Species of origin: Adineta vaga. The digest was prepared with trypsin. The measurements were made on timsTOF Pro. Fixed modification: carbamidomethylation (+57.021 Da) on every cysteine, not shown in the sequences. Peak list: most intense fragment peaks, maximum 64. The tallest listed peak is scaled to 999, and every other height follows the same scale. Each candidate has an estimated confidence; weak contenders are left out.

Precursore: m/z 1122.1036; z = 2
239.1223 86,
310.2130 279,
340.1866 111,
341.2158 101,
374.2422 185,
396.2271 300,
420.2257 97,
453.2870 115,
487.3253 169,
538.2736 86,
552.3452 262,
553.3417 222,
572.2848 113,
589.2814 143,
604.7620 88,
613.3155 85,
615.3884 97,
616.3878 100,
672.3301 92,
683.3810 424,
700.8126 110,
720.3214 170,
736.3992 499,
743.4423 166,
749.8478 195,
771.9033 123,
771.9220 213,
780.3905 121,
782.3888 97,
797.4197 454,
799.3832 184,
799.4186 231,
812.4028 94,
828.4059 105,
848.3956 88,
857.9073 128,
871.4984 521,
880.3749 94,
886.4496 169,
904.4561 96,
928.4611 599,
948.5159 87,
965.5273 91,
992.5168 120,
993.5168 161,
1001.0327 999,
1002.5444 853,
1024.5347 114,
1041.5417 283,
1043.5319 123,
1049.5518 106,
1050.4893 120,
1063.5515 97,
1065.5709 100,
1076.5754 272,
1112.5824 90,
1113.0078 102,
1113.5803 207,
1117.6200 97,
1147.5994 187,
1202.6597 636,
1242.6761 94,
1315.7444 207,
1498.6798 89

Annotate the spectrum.
374.2422 -> y3 | 487.3253 -> y4 | 615.3884 -> y5 | 743.4423 -> y6 | 871.4984 -> y7 | 1002.5444 -> y8 | 1202.6597 -> y10 | 1315.7444 -> y11 | 1001.0327 -> y17²⁺ | 1065.5709 -> y18²⁺ | 340.1866 -> b3 | 552.3452 -> b5 | 683.3810 -> b6 | 797.4197 -> b7 | 928.4611 -> b8 | 1041.5417 -> b9 | 771.9033 -> y13-H2O²⁺ | 992.5168 -> y17-NH3²⁺ | 780.3905 -> b7-NH3 | 1024.5347 -> b9-NH3 | 1113.5803 -> precursor-NH3²⁺ | 310.2130 -> internal PIV

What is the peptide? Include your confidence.
IEPIVMNMISLMQQQINIK - 99%

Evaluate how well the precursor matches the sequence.
From the calculated m/z, 1122.1017, an error of +1.7 ppm follows.

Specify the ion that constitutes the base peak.
The peak at m/z 1001.0327 is y17²⁺: the last 17 residues (PIVMNMISLMQQQINIK), charge 2+.

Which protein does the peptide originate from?
mRNA decay factor PAT1 domain-containing protein (EDS130_LOCUS5078, A0A815J7F8, Adineta ricciae), residues 659 to 677 (not unique: other genes encoding it, 3).

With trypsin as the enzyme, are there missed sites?
Zero.